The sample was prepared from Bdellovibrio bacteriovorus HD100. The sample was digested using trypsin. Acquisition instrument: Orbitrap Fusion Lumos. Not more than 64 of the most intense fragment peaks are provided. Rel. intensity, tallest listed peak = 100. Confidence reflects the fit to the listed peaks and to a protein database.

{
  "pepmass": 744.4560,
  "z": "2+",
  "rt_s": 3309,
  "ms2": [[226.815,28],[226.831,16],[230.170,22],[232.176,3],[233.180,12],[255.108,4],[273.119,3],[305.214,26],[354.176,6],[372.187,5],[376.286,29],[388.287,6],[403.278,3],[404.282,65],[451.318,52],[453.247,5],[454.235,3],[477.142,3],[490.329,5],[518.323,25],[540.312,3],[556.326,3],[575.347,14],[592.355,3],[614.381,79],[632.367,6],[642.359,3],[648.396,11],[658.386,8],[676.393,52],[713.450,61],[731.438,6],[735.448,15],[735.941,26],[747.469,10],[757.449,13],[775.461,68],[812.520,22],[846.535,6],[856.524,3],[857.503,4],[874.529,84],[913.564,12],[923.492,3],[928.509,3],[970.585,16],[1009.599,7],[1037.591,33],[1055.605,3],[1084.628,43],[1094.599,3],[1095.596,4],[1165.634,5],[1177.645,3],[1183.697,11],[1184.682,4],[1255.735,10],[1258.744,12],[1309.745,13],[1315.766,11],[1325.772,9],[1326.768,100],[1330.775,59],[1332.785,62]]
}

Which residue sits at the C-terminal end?
Lysine (K).

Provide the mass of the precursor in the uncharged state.
Result 1486.897 Da; calc: (m/z − 1.00728) × 2.

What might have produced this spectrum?
[TMTpro]-VNGTVVYK[TMTpro] - 0.99

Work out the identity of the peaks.
255.108  int(NGT-H2O)
273.119  int(NGT)
305.214  whole tag
372.187  int(NGTV)
376.286  a1+
404.282  b1+
451.318  y1+
490.329  a2+
518.323  b2+
575.347  b3+
614.381  y2+
648.396  a4+
658.386  b4-H2O+
676.393  b4+
713.450  y3+
735.448  prec-H2O++
735.941  prec-NH3++
747.469  a5+
757.449  b5-H2O+
775.461  b5+
812.520  y4+
846.535  a6+
856.524  b6-H2O+
857.503  b6-NH3+
874.529  b6+
913.564  y5+
970.585  y6+
1009.599  a7+
1037.591  b7+
1084.628  y7+

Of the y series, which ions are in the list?
y1, y2, y3, y4, y5, y6 and y7.

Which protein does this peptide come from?
ABC-type transporter involved in lipoprotein release (lolE, Q6MIL7), residues 189 to 196.

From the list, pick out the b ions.
b1, b2, b3, b4, b5, b6 and b7.

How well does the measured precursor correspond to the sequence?
The mass error is -2.0 ppm, as the calculated m/z is 744.4575.